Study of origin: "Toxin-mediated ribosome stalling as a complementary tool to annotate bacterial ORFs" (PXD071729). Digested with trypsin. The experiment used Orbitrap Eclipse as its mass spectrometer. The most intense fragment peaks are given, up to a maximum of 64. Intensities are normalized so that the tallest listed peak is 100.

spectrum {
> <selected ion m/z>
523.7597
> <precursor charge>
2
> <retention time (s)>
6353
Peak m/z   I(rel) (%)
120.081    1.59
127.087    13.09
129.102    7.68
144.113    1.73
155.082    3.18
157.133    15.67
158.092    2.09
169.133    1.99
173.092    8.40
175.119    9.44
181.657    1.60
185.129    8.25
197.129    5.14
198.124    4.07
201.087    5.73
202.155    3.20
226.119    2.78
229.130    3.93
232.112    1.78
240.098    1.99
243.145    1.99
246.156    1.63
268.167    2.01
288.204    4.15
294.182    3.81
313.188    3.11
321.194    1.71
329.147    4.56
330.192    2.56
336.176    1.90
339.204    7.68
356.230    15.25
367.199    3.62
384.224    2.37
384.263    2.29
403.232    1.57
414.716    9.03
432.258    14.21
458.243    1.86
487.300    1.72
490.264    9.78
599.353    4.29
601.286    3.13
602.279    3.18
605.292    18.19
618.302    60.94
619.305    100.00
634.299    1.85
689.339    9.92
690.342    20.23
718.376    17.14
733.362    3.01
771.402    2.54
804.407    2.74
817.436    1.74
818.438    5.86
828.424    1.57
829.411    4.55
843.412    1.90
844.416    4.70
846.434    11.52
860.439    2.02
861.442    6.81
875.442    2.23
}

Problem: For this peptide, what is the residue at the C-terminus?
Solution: Residue: leucine or isoleucine (L/I).

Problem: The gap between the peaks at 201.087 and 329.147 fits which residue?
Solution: The two peaks differ by 128.060; this matches glutamine (Q), residue mass 128.059.

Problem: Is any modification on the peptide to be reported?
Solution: No, nothing to report.

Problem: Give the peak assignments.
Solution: 288.204 -> y2+ +RL; 403.232 -> y3+ +D; 490.264 -> y4+ +S; 605.292 -> y5+ +D; 718.376 -> y6+ +L; 846.434 -> y7+ +Q; 201.087 -> b2+ +AE; 329.147 -> b3+ +Q; 828.424 -> y7-H2O+; 829.411 -> y7-NH3+; 414.716 -> y7-H2O++; 173.092 -> a2+

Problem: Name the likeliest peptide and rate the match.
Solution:
  AEQLDSDRL (prob. 0.99)

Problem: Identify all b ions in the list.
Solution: b2 and b3.

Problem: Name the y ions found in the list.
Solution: y2, y3, y4, y5, y6 and y7.

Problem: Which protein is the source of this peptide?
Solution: Fumarate hydratase class II (fumC, P9WN93), residues 466 to 474.

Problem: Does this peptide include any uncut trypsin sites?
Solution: 1 (after R8).